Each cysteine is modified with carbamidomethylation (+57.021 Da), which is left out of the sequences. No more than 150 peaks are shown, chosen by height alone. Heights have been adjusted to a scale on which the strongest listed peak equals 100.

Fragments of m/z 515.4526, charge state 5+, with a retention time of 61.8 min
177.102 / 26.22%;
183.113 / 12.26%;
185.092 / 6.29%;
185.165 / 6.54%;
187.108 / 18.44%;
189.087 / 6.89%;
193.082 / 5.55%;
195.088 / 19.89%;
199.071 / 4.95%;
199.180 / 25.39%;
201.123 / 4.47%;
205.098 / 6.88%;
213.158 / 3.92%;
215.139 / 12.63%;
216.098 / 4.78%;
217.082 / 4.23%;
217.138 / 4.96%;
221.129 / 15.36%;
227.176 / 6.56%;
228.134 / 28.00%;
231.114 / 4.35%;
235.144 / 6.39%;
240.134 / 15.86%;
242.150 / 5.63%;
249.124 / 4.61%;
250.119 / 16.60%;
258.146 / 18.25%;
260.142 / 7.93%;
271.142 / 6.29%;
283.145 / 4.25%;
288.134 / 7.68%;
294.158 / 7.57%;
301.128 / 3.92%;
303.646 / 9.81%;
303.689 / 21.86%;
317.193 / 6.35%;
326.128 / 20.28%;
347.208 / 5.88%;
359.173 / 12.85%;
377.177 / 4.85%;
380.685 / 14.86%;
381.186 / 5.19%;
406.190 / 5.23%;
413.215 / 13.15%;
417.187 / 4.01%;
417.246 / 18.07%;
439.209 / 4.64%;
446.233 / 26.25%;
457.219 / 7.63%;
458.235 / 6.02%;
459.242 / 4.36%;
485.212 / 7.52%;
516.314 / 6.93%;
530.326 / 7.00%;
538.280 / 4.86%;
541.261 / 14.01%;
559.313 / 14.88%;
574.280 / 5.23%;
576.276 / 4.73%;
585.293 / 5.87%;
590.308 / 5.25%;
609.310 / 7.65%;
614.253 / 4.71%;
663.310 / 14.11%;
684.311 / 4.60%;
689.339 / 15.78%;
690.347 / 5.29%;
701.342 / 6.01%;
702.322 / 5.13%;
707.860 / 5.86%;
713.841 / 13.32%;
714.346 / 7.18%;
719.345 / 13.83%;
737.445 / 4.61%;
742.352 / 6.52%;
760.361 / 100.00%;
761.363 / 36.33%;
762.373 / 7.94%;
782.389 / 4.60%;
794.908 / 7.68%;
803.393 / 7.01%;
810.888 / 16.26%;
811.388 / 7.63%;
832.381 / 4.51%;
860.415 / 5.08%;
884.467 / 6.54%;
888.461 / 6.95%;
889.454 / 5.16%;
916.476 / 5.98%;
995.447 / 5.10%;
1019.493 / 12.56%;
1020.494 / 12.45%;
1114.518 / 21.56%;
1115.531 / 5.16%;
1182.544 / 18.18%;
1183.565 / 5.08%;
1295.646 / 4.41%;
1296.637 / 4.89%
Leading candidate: VAGFTTNYVGHMIYMKPSYHEK - 0.99
Molecular formula: C118H173N29O32S2 | Theoretical neutral mass: 2572.2243 Da | Error: +0.9 ppm | Share of listed intensity explained: 39% | Backbone bonds with an ion: 11 of 21 | Observed mass: 2572.227 Da
Labelled peaks:
b3 228.134
y2-H2O 258.146
VGH internal 294.158
GHM internal 326.128
y6 2+ 380.685
y6 2+ isotope 381.186
y3 413.215
GHMI internal 439.209
YVGH internal 457.219
b5-H2O 458.235
PSYH internal 485.212
b11 2+ 574.280
y4 576.276
PSYHE internal 614.253
y5 663.310
y11 2+ 713.841
y11 2+ isotope 714.346
y6-H2O 742.352
y6 760.361
y6 isotope 761.363
y6 2nd isotope 762.373
y13 2+ 810.888
y13 2+ isotope 811.388
y14 2+ 860.415
y7 888.461
y8 1019.493
y8 isotope 1020.494
y10 1295.646

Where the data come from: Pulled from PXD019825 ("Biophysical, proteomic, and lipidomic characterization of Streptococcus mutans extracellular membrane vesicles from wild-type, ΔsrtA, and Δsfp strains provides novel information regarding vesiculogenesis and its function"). The biological material was derived from Streptococcus mutans serotype C. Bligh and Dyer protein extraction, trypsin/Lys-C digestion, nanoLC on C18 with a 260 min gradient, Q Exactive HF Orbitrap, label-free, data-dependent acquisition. Recorded for this sample: material: cytoplasmic membrane; medium: Terleckyj defined medium; genotype: wild type. The protease used was trypsin. Data acquired on Q Exactive HF.